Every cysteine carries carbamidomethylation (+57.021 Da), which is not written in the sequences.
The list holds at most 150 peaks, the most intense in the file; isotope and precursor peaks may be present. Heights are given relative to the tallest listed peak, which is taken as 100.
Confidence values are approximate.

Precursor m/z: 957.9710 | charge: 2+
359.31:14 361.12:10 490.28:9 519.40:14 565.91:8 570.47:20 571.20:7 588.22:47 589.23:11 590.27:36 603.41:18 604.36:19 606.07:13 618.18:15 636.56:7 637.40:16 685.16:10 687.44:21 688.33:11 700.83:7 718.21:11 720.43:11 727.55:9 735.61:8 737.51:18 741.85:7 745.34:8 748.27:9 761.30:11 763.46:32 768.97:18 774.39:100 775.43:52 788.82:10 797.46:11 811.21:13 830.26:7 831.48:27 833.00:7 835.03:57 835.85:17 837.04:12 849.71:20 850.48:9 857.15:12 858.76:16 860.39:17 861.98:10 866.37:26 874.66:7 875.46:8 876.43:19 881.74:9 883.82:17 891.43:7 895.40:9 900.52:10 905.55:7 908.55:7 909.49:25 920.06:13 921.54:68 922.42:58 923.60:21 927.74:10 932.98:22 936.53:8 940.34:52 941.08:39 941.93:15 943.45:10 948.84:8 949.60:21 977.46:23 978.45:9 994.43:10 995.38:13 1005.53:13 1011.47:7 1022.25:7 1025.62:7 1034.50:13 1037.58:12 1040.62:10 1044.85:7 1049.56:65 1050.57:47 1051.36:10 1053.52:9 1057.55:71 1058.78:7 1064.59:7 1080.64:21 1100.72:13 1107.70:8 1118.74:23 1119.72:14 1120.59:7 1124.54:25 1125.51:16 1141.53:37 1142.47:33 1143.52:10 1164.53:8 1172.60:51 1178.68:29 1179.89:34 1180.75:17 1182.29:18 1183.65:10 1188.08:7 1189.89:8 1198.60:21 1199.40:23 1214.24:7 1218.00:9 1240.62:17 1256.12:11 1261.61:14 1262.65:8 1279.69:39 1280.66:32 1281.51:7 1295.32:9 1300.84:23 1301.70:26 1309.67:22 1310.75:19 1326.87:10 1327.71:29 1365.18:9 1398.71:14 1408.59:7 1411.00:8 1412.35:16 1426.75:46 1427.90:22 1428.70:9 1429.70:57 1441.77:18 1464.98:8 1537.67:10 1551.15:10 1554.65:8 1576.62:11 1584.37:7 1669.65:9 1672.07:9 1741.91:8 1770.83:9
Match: VFNQFTEQFSVNDLAR (very strong, 99%)
Modified residues: none
Molecular formula: C86H127N23O27
Precursor mass error: +0.1 ppm
Share of listed intensity explained: 38%
Cleavages seen: 13 of 15
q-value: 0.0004
Order not shown by the fragments: L14-R16
Marked peaks: {"359.31": "y(3)", "588.22": "y(5)", "687.44": "y(6)", "774.39": "y(7)", "921.54": "y(8)", "1049.56": "y(9)", "1178.68": "y(10)", "590.27": "y(10)^2+", "1279.69": "y(11)", "1426.75": "y(12)", "1554.65": "y(13)", "835.03": "y(14)^2+", "908.55": "y(15)^2+", "361.12": "b(3)", "737.51": "b(6)", "866.37": "b(7)", "994.43": "b(8)", "1141.53": "b(9)", "1327.71": "b(11)", "1441.77": "b(12)", "1261.61": "y(11)-18", "1408.59": "y(12)-18", "720.43": "b(6)-17", "977.46": "b(8)-17", "1124.54": "b(9)-17", "1309.67": "b(11)-18", "589.23": "y(5) isotope", "688.33": "y(6) isotope", "775.43": "y(7) isotope", "978.45": "b(8)-17 isotope", "1050.57": "y(9) isotope", "1125.51": "b(9)-17 isotope", "1142.47": "b(9) isotope", "1280.66": "y(11) isotope", "1310.75": "b(11)-18 isotope", "1427.90": "y(12) isotope"}

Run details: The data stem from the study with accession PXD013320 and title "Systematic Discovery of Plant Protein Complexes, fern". The sample derives from Ceratopteris richardii. Recorded for this sample: run type: fraction series; material: frond extract; extract: native extract, size exclusion chromatography. The digest was prepared with trypsin. Acquisition was done on Orbitrap Fusion. The fragment scans are low resolution (about ±0.5 m/z).